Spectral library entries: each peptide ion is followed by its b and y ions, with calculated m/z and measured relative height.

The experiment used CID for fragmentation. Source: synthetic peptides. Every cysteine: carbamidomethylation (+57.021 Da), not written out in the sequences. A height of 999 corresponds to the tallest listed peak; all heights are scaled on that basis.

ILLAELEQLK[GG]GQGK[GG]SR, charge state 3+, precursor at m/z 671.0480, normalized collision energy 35
227.175 100 b2
262.151 10 y2
340.259 50 b3
373.699 30 y6^2+
411.297 30 b4
494.768 120 y7^2+
504.289 20 y3
540.339 60 b5
551.310 50 y8^2+
561.310 90 y4
615.339 40 y9^2+
633.377 100 b10^2+
653.423 140 b6
661.888 100 b11^2+
679.860 30 y10^2+
689.369 30 y5
725.917 20 b12^2+
736.402 170 y11^2+
746.390 190 y6
754.428 10 b13^2+
782.466 30 b7
800.924 270 y12^2+
836.442 609 y13^2+
875.497 20 b14^2+
892.984 999 y14^2+
910.524 30 b8
919.013 10 b15^2+
949.526 110 y15^2+
988.528 10 y7
1023.608 50 b9
1265.746 10 b10

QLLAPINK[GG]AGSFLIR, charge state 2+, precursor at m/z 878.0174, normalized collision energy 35
288.203 20 y2
355.234 50 b3
401.287 30 y3
426.271 40 b4
503.296 20 y8^2+
548.355 40 y4
560.317 20 y9^2+
635.388 40 y5
636.408 20 b6
665.385 999 y11^2+
692.409 200 y6
700.904 290 y12^2+
757.446 80 y13^2+
763.446 180 y7
813.988 30 y14^2+
992.589 20 b8
1005.584 70 y8
1063.626 20 b9
1119.627 150 y9
1120.647 50 b10
1232.711 20 y10
1329.764 509 y11
1400.801 90 y12
1513.885 30 y13
1580.916 20 b14

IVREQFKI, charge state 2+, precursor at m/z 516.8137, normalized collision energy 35
213.160 30 b2
260.197 100 y2
369.261 60 b3
387.219 20 b6^2+
407.265 70 y3
410.737 40 y6^2+
451.266 390 b7^2+
460.272 999 y7^2+
498.303 160 b4
535.324 20 y4
626.362 240 b5
664.366 20 y5
773.430 969 b6
820.468 60 y6
901.525 90 b7
919.536 20 y7

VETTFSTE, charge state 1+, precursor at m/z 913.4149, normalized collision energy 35
330.166 66 b3
336.140 55 y3
431.214 66 b4
483.209 307 y4
578.282 999 b5
584.256 296 y5
665.314 187 b6
685.304 483 y6
766.362 165 b7
814.346 22 y7

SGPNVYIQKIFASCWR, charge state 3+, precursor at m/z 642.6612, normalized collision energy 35
242.114 12 b3
340.153 24 y5^2+
356.156 24 b4
361.198 37 y2
413.687 37 y6^2+
455.225 207 b5
470.229 24 y7^2+
494.267 49 b9^2+
521.229 85 y3
534.276 98 y8^2+
550.809 329 b10^2+
598.306 98 y9^2+
608.261 292 y4
618.288 73 b6
624.343 244 b11^2+
654.848 122 y10^2+
659.861 61 b12^2+
679.298 390 y5
703.377 37 b13^2+
731.372 49 b7
736.379 999 y11^2+
783.393 24 b14^2+
785.914 183 y12^2+
826.366 585 y6
842.935 73 y13^2+
859.431 85 b8
876.432 24 b15^2+
891.461 110 y14^2+
939.451 49 y7
987.526 61 b9
1100.610 37 b10

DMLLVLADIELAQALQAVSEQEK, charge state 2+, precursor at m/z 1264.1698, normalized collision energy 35
404.214 70 y3
473.243 20 b4
533.257 90 y4
572.311 40 b5
620.289 999 y5
685.395 50 b6
719.357 180 y6
756.432 90 b7
772.402 40 y14^2+
790.394 519 y7
828.944 10 y15^2+
871.459 80 b8
918.453 420 y8
978.518 20 y18^2+
984.543 170 b9
1028.052 10 y19^2+
1031.537 370 y9
1084.594 20 y20^2+
1102.574 569 y10
1113.586 270 b10
1206.656 20 y22^2+
1226.670 200 b11
1230.632 509 y11
1297.707 400 b12
1301.670 370 y12
1414.754 210 y13
1425.766 90 b13
1496.803 490 b14
1543.796 190 y14
1609.887 380 b15
1656.880 60 y15
1737.946 130 b16
1771.907 80 y16
1808.983 230 b17
1842.944 40 y17
1908.051 609 b18
1956.028 40 y18
1995.083 50 b19

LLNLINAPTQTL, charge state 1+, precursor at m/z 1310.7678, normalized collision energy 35
454.302 51 b4
559.309 989 y5
567.386 41 b5
630.346 489 y6
681.429 41 b6
744.389 530 y7
752.466 999 b7
849.519 31 b8
857.473 143 y8
950.567 82 b9
970.557 92 y9
1078.625 724 b10
1084.600 184 y10
1179.673 877 b11
1197.684 41 y11

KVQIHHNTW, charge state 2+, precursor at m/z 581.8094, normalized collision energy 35
205.097 134 y1
228.171 62 b2
235.160 72 b4^2+
303.690 31 b5^2+
306.145 247 y2
356.229 62 b3
372.219 31 b6^2+
420.188 185 y3
429.241 402 b7^2+
468.228 51 y7^2+
469.313 237 b4
479.764 999 b8^2+
517.762 165 y8^2+
557.247 443 y4
606.372 484 b5
694.306 371 y5
743.431 505 b6
807.390 155 y6
857.474 319 b7
935.448 155 y7
958.522 82 b8
1034.517 144 y8

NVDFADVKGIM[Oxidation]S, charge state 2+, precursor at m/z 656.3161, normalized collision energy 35
214.119 80 b2
253.085 100 y2
329.146 120 b3
383.194 10 y7^2+
423.191 60 y4
476.214 90 b4
492.247 30 y9^2+
530.277 80 b10^2+
547.251 150 b5
551.286 999 y5
599.295 90 y11^2+
603.795 500 b11^2+
650.354 20 y6
662.278 20 b6
761.346 160 b7
765.381 220 y7
836.418 280 y8
889.441 40 b8
946.463 10 b9
983.487 170 y9
1059.547 310 b10
1098.514 529 y10

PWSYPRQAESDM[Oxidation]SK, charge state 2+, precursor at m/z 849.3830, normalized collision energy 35
284.139 228 b2
371.171 140 b3
381.180 333 y3
496.207 53 y4
534.235 88 b4
558.267 35 b9^2+
582.769 53 y10^2+
583.239 368 y5
601.783 18 b10^2+
631.287 35 b5
659.297 158 b11^2+
664.301 88 y11^2+
707.817 403 y12^2+
712.282 105 y6
732.814 70 b12^2+
776.330 123 b13^2+
783.319 88 y7
787.389 158 b6
800.857 228 y13^2+
911.378 35 y8
915.447 88 b7
986.484 175 b8
1067.479 35 y9
1115.527 736 b9
1164.531 438 y10
1202.559 123 b10
1317.586 999 b11
1327.595 88 y11
1414.627 193 y12
1464.621 88 b12
1551.653 35 b13

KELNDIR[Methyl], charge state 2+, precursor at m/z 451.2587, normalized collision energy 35
189.135 100 y1
243.140 10 b4^2+
258.145 60 b2
302.219 719 y2
357.195 10 b6^2+
371.229 60 b3
387.211 40 y6^2+
417.246 60 y3
485.272 10 b4
531.289 190 y4
600.299 410 b5
644.373 689 y5
713.383 50 b6
773.415 999 y6

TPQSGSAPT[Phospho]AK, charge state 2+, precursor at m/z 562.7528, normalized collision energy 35
199.108 130 b2
218.150 150 y2
327.166 50 b3
327.647 20 y6^2+
399.164 150 y3
414.198 220 b4
463.703 999 y9^2+
471.220 180 b5
496.217 539 y4
512.229 539 y10^2+
567.254 60 y5
629.289 270 b7
654.286 310 y6
711.307 360 y7
726.342 60 b8
798.339 420 y8
907.356 20 b9
926.398 40 y9
978.393 50 b10

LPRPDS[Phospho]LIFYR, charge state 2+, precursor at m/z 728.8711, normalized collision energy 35
290.166 10 b5^2+
338.182 70 y2
356.213 30 y5^2+
367.245 180 b3
430.207 20 b7^2+
439.712 20 y6^2+
464.298 20 b4
485.251 350 y3
486.749 110 b8^2+
497.226 60 y7^2+
545.752 140 y8^2+
560.284 20 b9^2+
579.325 609 b5
598.335 210 y4
623.803 799 y9^2+
641.815 70 b10^2+
672.329 210 y10^2+
711.419 999 y5
746.323 20 b6
859.407 10 b7
878.417 310 y6
972.491 210 b8
993.444 120 y7
1090.497 230 y8
1119.560 70 b9
1282.623 70 b10